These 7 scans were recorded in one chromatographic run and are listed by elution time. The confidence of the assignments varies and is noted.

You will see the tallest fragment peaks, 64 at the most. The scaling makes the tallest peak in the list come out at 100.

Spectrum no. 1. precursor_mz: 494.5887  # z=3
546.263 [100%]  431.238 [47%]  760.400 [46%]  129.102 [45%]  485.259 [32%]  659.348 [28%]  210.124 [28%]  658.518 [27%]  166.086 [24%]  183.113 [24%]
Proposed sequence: APYVDLTVYSPEK (good)
Modified residues: none | Formula: C69H104N14O22 | Mass error: -0.5 ppm | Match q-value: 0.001
Fragment annotation: 546.26 = b5, 659.35 = b6, 760.40 = b7, 129.10 = y1-H2O

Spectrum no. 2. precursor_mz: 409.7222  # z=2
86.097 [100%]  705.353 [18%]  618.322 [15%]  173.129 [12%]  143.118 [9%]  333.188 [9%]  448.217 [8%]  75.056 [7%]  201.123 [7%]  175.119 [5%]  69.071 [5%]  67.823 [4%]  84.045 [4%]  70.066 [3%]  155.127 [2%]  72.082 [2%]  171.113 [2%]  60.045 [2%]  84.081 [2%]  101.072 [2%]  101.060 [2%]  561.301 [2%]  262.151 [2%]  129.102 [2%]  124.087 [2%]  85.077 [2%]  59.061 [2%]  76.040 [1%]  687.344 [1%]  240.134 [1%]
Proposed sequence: ISGLDASR (firm)
Modified residues: none | Formula: C33H59N11O13 | Mass error: +0.6 ppm | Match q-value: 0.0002
Fragment annotation: 175.12 = y1, 262.15 = y2, 333.19 = y3, 448.22 = y4, 561.30 = y5, 618.32 = y6, 705.35 = y7, 201.12 = b2, 687.34 = y7-H2O, 240.13 = b3-H2O, 173.13 = a2, 143.12 = int GL-CO, 171.11 = int GL, 60.05 = imm(S), 86.10 = imm(L/I)

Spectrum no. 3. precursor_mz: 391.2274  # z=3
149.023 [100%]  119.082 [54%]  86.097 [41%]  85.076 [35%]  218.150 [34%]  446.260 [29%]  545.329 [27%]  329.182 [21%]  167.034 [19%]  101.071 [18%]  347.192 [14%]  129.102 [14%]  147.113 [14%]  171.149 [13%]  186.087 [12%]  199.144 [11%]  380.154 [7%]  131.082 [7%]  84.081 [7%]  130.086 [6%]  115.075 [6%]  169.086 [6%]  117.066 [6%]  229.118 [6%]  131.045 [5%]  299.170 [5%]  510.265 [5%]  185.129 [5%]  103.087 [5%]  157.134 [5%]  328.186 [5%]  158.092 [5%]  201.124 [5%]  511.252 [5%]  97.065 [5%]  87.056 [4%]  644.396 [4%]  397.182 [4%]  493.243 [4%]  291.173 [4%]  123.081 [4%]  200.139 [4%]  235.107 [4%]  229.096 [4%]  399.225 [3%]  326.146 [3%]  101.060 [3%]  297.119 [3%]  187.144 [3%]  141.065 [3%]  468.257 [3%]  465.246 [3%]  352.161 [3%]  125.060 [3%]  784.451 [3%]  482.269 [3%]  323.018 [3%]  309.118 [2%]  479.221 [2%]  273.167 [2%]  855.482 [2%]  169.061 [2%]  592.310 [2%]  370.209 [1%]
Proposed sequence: IANAGTVVVEAK (firm)
Modified residues: none | Formula: C51H90N14O17 | Mass error: -0.4 ppm | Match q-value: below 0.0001
Fragment annotation: 147.11 = y1, 218.15 = y2, 347.19 = y3, 446.26 = y4, 545.33 = y5, 273.17 = y5^2, 644.40 = y6, 185.13 = b2, 299.17 = b3, 370.21 = b4, 129.10 = y1-H2O, 130.09 = y1-NH3, 200.14 = y2-H2O, 201.12 = y2-NH3, 329.18 = y3-H2O, 784.45 = y8-H2O, 510.27 = b6-H2O, 511.25 = b6-NH3, 157.13 = a2, 328.19 = int VVE, 399.23 = int VVEA, 84.08 = imm(K-NH3), 86.10 = imm(L/I), 87.06 = imm(N)

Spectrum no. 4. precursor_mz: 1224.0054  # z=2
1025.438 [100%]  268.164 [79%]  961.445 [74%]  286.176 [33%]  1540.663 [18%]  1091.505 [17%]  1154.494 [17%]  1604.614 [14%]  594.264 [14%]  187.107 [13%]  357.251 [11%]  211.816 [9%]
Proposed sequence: VSVVGGDDDGGGYDEPGGGYGSM[Oxidation]QR (tentative)
Fragment annotation: 594.26 = y5, 1025.44 = y10, 1154.49 = y11, 187.11 = b2, 286.18 = b3, 961.45 = y10-CH4SO, 268.16 = b3-H2O

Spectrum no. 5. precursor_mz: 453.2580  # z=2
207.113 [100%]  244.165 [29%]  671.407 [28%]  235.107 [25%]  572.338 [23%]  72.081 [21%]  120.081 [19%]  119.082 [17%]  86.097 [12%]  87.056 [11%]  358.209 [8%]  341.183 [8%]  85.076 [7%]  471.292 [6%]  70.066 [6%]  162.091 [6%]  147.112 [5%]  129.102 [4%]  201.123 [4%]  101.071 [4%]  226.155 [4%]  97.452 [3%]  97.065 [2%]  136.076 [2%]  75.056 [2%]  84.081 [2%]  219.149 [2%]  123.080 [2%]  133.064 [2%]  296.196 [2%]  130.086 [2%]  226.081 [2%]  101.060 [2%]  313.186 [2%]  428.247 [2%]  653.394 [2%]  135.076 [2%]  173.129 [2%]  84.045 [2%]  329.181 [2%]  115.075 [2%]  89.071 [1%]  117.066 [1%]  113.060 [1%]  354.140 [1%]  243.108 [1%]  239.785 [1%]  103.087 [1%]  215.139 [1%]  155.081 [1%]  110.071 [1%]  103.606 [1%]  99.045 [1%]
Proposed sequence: SFVTLNPK (firm)
Modified residues: none | Formula: C42H68N10O12 | Mass error: -0.4 ppm | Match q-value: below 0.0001
Fragment annotation: 147.11 = y1, 244.17 = y2, 358.21 = y3, 471.29 = y4, 572.34 = y5, 671.41 = y6, 235.11 = b2, 129.10 = y1-H2O, 130.09 = y1-NH3, 226.16 = y2-H2O, 341.18 = y3-NH3, 653.39 = y6-H2O, 207.11 = a2, 173.13 = int VT-CO, 201.12 = int VT, 215.14 = int TL, 329.18 = int TLN, 428.25 = int VTLN, 70.07 = imm(P), 72.08 = imm(V), 84.08 = imm(K-NH3), 86.10 = imm(L/I), 87.06 = imm(N), 120.08 = imm(F)

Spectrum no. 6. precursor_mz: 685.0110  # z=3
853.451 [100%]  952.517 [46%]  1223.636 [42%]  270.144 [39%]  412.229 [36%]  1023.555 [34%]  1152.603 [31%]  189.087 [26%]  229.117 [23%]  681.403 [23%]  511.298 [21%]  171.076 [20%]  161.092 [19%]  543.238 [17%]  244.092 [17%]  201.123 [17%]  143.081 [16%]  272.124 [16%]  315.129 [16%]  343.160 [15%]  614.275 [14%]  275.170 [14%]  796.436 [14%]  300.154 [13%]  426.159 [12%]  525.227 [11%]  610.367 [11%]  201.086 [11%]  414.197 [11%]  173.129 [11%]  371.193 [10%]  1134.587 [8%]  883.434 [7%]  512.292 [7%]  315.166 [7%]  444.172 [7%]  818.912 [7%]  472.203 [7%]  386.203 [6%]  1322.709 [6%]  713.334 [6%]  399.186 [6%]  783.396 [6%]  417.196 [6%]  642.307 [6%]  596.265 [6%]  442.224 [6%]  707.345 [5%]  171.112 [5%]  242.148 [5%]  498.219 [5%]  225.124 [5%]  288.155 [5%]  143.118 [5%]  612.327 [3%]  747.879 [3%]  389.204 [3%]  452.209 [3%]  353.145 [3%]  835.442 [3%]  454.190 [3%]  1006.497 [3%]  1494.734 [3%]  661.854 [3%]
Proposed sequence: STVEAAGDVAEAVGDAVVHGAK (firm)
Modified residues: none | Formula: C86H141N25O33 | Mass error: -0.6 ppm | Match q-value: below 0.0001
Fragment annotation: 275.17 = y3, 412.23 = y4, 511.30 = y5, 610.37 = y6, 681.40 = y7, 796.44 = y8, 853.45 = y9, 952.52 = y10, 1023.56 = y11, 1152.60 = y12, 1223.64 = y13, 612.33 = y13^2, 1322.71 = y14, 661.85 = y14^2, 1494.73 = y16, 747.88 = y16^2, 783.40 = y17^2, 818.91 = y18^2, 883.43 = y19^2, 189.09 = b2, 288.16 = b3, 417.20 = b4, 201.12 = y2-NH3, 835.44 = y9-H2O, 1134.59 = y12-H2O, 171.08 = b2-H2O, 270.14 = b3-H2O, 399.19 = b4-H2O, 161.09 = a2, 389.20 = a4, 143.08 = int AA, 143.12 = int VA-CO, 171.11 = int VA, 201.09 = int EA, 229.12 = int VE, 244.09 = int AGD, 272.12 = int EAA, 300.15 = int VEA, 315.13 = int AAGD, 343.16 = int AGDV, 371.19 = int VEAA

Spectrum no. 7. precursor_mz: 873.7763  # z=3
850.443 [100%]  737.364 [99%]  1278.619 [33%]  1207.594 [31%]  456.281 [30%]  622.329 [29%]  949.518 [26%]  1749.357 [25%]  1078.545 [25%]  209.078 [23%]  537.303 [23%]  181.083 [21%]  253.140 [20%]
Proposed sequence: SALLALGEVSGDEVAEEVLDNVFSR (good)
Modified residues: none | Formula: C113H183N29O42 | Mass error: -0.2 ppm | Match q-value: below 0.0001
Fragment annotation: 622.33 = y5, 737.36 = y6, 850.44 = y7, 949.52 = y8, 1078.55 = y9, 1207.59 = y10, 1278.62 = y11, 456.28 = b5

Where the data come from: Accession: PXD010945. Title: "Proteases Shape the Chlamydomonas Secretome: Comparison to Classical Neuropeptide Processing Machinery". The sample material stems from Chlamydomonas reinhardtii. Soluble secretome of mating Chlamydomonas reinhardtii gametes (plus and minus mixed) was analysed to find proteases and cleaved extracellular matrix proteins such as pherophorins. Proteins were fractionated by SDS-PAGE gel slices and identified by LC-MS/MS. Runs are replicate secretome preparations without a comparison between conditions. Sample details: material: soluble secretome of mating gametes; extract: SDS-PAGE gel slice, tryptic digest. Cleaved with trypsin. Which instrument? Orbitrap Fusion.